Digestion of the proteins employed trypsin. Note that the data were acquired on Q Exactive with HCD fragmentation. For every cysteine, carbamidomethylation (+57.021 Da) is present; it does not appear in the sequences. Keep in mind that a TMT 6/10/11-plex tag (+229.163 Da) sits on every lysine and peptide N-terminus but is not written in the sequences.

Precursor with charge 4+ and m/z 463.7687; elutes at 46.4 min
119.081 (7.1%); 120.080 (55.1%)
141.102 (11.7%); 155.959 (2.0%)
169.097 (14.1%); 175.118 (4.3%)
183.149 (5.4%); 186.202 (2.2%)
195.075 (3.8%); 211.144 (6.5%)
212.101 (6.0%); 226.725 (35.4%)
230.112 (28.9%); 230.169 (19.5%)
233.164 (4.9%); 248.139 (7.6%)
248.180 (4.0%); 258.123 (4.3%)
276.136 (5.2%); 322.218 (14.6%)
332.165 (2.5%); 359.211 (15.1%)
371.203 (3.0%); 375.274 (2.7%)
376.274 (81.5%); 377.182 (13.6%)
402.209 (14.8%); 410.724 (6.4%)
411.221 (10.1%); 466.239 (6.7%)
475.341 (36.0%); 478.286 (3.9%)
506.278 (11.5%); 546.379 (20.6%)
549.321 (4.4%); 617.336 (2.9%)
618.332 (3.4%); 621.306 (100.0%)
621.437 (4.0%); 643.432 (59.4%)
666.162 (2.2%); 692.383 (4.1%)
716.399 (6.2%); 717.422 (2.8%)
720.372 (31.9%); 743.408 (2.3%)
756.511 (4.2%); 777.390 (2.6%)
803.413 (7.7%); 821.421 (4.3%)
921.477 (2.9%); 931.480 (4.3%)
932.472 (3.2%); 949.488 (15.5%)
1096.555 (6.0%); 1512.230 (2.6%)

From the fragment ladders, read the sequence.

Precursor m/z = 463.7687, charge = 4+, neutral mass = 1851.046 Da.

y fragments, read from the C-terminus, starting with one water and one proton (19.018):
y1 376.274: +357.256 = K(+229.16)
y2 475.341: +99.067 = V
y3 546.379: +71.038 = A
y4 643.432: +97.053 = P
y5 756.511: +113.079 = L/I
Last y ion to MH+: 1095.54 = a gap, not read here

From a start of one proton (1.007), the b ions read from the N-terminal end:
b1 359.211: +358.204 = E with the terminal +229.16
b2 506.278: +147.067 = F
b3 621.306: +115.028 = D
b4 720.372: +99.066 = V
b5 821.421: +101.049 = T
b7 1096.555: +275.134 = a mass that would fit F + Q

Sequence with mass gaps: EFDVT[275.134]LPAVK. L is written for L/I.

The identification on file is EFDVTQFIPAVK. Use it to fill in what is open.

275.134: QF, 275.127 by calculation
Peptide mass: 1851.055 Da (calculated).

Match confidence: firm, 99%
What each peak is:
* 120.080 = immonium F
* 141.102 = int PA-CO
* 169.097 = int PA
* 183.149 = int IP-CO
* 211.144 = int IP
* 212.101 = int TQ-H2O
* 230.112 = int TQ
* 230.169 = whole tag
* 248.139 = int QF-CO
* 276.136 = int QF
* 322.218 = y4²⁺
* 359.211 = b1
* 376.274 = y1
* 377.182 = int TQF
* 475.341 = y2
* 478.286 = a2
* 506.278 = b2
* 546.379 = y3
* 621.306 = b3
* 643.432 = y4
* 692.383 = a4
* 720.372 = b4
* 756.511 = y5
* 803.413 = b5-H2O
* 821.421 = b5
* 1096.555 = b7